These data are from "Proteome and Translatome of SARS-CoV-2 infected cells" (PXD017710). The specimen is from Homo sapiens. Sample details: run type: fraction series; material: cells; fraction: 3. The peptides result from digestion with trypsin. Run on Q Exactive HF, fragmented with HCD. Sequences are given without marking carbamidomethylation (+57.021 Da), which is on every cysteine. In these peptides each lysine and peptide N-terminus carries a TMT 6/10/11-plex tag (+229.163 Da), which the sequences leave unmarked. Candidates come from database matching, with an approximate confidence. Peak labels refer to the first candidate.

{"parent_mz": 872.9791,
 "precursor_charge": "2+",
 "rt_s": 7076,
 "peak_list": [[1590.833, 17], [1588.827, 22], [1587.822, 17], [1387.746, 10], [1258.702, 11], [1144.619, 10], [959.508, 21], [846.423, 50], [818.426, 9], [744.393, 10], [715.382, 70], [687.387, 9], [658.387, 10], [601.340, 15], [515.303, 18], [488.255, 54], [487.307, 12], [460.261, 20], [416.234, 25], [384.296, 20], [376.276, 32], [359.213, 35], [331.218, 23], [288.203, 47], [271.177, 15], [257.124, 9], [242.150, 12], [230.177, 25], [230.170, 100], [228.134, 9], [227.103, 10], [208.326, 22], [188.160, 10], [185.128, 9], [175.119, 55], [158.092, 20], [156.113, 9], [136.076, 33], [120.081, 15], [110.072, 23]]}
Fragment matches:
175.119 y1
288.203 y2
658.387 y6
1144.619 y10
359.213 b1
488.255 b2
601.340 b3
715.382 b4
846.423 b5
959.508 b6
158.092 y1-NH3
271.177 y2-NH3
331.218 a1
460.261 a2
687.387 a4
818.426 a5
185.128 int. AL
228.134 int. LN
242.150 int. IQ
257.124 int. QGA
230.170 intact tag
Top candidate: EELNMIQGALELR
Confidence: 99%
Also possible: -
PTMs: only the fixed ones | Mass error: +2.5 ppm | Share of listed intensity explained: 64% | Taxon: Homo sapiens | Measured neutral mass: 1743.944 Da